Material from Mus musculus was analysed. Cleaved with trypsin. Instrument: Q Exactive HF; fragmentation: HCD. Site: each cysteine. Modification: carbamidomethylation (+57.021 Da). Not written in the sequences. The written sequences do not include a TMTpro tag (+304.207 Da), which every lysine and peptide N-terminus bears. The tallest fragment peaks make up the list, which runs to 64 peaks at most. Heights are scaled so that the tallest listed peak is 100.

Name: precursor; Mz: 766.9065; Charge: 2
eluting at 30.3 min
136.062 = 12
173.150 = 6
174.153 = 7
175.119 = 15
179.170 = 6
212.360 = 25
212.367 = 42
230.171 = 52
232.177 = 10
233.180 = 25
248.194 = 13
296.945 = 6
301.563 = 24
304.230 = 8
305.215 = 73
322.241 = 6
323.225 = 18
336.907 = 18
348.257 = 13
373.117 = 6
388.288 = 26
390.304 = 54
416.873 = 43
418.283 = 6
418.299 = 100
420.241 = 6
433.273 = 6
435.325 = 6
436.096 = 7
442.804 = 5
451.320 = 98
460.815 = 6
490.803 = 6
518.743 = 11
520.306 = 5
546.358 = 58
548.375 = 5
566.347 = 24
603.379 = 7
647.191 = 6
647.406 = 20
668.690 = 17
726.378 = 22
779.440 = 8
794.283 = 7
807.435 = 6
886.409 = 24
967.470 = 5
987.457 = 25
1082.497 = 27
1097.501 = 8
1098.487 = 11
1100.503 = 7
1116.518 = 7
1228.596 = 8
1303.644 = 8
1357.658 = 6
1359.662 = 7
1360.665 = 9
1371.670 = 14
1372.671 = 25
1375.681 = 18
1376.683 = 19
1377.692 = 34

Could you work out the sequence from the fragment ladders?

For the precursor at m/z 766.9065 in charge state 2+, the neutral mass is 1531.798 Da.

Starting from water plus a proton (19.018), the y series reads from the C-terminus:
y1 451.320: +432.302 = K(+304.21)
y2 566.347: +115.027 = D
y3 726.378: +160.031 = C(+57.02)
y4 886.409: +160.031 = C(+57.02)
y5 987.457: +101.048 = T
Spacing between the final y ion and MH+: 545.35 = possibly L/I + Q, after taking off the terminal +304.21

b series | from N-terminus | start H+ (1.007):
b1 418.299: +417.292 = L/I with the terminal +304.21
b2 546.358: +128.059 = Q
b3 647.406: +101.048 = T
b4 807.435: +160.029 = C(+57.02)
b5 967.470: +160.035 = C(+57.02)
b6 1082.497: +115.027 = D
From the last b ion to the whole peptide (MH+ - H2O): 432.30 = K(+304.21)

matched_peptide = LQTCCDK; calculated_mass = 1531.798 Da. Note that the steps do not separate L from I.

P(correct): 0.99
Peak labels: 305.215 = whole tag; 390.304 = a1+; 418.299 = b1+; 436.096 = internal CCD; 451.320 = y1+; 546.358 = b2+; 566.347 = y2+; 647.406 = b3+; 726.378 = y3+; 779.440 = a4+; 807.435 = b4+; 886.409 = y4+; 967.470 = b5+; 987.457 = y5+; 1082.497 = b6+; 1097.501 = y6-H2O+; 1098.487 = y6-NH3+